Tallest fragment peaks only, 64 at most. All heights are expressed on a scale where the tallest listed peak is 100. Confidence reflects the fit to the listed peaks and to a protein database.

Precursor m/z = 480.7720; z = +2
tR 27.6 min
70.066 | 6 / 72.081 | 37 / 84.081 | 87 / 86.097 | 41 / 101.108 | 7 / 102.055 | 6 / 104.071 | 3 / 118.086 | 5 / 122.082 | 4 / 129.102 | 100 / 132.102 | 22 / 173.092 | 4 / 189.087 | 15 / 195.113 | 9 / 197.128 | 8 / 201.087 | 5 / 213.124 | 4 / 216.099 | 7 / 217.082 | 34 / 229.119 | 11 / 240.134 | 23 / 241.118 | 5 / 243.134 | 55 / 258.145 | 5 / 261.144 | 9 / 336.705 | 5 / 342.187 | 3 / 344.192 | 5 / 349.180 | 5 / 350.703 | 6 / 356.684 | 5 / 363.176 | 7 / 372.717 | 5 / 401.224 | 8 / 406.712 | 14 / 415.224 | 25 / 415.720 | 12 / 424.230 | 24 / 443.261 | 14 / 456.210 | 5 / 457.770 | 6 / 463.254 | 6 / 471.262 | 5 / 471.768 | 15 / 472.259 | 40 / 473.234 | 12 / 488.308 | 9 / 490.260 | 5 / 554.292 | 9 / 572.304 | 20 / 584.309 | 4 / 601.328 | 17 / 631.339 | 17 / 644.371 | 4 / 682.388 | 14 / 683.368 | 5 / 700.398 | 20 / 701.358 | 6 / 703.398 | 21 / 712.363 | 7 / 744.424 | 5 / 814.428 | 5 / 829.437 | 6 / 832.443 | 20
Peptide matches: {"KESQKVEL": "high, 99%"}
Mods: none; Chemical formula: C41H73N11O15; Theoretical neutral mass: 959.5288 Da; Mass error: +0.7 ppm; Explained intensity: 67%; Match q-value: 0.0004; Protein match: DNA replication licensing factor MCM3 (MCM3, P25205); Residues: 732-739; Organism: Homo sapiens
Ions assigned: 84.08 (imm(K-NH3)), 243.13 (y2-H2O), 86.10 (imm(L/I)), 472.26 (p-NH3^2), 72.08 (imm(V)), 217.08 (int(ES)), 415.22 (b7^2), 240.13 (b2-H2O), 132.10 (y1), 703.40 (y6), 700.40 (b6), 832.44 (y7), 601.33 (b5), 471.77 (p-H2O^2), 189.09 (int(ES-CO)), 406.71 (b7-NH3^2), 443.26 (int(SQKV)), 682.39 (b6-H2O), 473.23 (b4), 229.12 (int(VE)), 261.14 (y2), 488.31 (y4), 216.10 (int(SQ)), 101.11 (a1), 102.06 (imm(E)), 350.70 (b6^2), 829.44 (b7), 814.43 (y7-H2O), 258.15 (b2), 344.19 (int(SQK)), 683.37 (b6-NH3), 456.21 (b4-NH3), 241.12 (b2-NH3), 584.31 (b5-NH3), 342.19 (b6-NH3^2)

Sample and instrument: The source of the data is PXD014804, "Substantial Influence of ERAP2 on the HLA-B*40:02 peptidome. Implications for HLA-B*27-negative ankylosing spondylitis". organism=Homo sapiens. Experimental condition: strain: HMy2.C1R transfected with HLA-B*40:02; material: B lymphoblastoid cells; extract: HLA class I-bound peptides (W6/32 immunoaffinity, acid elution). Measurement was carried out with no protease digestion. Instrument = Q Exactive; fragmentation = HCD.